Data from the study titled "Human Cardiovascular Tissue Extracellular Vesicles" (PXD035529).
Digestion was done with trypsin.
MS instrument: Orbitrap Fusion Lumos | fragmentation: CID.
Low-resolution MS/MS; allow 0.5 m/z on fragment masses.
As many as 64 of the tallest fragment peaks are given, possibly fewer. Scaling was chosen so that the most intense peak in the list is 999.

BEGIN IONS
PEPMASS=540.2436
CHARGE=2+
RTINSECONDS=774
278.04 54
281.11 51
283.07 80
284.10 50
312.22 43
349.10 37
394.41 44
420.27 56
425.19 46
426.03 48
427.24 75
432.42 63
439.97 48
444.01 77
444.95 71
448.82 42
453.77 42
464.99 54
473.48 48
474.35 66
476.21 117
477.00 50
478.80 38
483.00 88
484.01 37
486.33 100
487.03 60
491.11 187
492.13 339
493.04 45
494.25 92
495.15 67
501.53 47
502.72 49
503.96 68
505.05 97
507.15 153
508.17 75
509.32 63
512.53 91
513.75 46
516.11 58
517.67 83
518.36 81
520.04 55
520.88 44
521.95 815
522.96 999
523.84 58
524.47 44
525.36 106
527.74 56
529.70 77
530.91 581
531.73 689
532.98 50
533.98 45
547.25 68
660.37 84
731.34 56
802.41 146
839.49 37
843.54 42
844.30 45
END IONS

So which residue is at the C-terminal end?
It is arginine (R).

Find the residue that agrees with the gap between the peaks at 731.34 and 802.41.
The spacing comes out at 71.07. That corresponds to alanine (A), residue mass 71.04.

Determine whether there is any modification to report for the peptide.
Yes. Reportable: dioxidation on M2.

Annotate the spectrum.
278.04	b2
349.10	b3
420.27	b4
531.73	parent-H2O++
547.25	y5
660.37	y6
731.34	y7
802.41	y8

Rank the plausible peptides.
NM[+31.9898]AALDAADR
P(correct): 90%
Close rivals: none

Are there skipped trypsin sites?
None.

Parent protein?
CDP-diacylglycerol--inositol 3-phosphatidyltransferase (CDIPT, O14735, Homo sapiens), residues 200 to 209.